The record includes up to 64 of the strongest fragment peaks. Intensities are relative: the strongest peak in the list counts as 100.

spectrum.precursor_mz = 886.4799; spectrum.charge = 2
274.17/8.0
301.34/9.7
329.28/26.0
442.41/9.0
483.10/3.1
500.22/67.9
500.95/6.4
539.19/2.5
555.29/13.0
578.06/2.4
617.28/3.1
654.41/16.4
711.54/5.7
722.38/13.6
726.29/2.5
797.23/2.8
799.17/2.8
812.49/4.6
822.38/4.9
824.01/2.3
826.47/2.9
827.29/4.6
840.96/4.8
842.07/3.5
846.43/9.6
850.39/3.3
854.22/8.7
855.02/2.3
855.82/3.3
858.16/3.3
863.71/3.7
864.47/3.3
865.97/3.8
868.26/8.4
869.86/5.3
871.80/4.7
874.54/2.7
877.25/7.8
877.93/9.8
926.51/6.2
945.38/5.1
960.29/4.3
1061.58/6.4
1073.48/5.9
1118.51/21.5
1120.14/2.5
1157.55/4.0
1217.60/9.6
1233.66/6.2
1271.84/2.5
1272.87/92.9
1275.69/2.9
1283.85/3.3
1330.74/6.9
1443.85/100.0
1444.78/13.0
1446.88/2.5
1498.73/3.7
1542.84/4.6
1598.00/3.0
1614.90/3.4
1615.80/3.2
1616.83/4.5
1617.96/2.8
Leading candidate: [+229.1629]-VPLC[+57.0215]QVTQQQWR, very strong
Formula: C75[13C]4H127N22[15N]O21S
Error: +2.8 ppm
Matched intensity: 33%
Backbone bonds with an ion: 7 of 11
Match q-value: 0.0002
Protein: Glycerophosphodiesterase GDE1 (PAPYR_4997, A0ABQ8UIZ0)
Residues: 405-416
Measured neutral mass: 1770.945 Da
Interpreted peaks:
* 1443.85 = y11+
* 329.28 = b1+
* 722.38 = y11++
* 1444.78 = y11+ isotope
* 301.34 = a1+
* 846.43 = y6+
* 926.51 = b6+
* 1233.66 = y9+
* 1073.48 = y8+
* 945.38 = y7+
* 827.29 = b5+
* 1283.85 = b9+
* 1598.00 = b11+

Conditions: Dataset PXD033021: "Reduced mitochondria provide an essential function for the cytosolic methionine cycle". The material is from Paratrimastix pyriformis. Sample details: material: cells; tmt channels: differential centrifugation subcellular fractions (LOPIT). Protein cleavage by trypsin. Setup: Orbitrap Fusion, CID. Expect fragment mass errors of up to 0.5 m/z.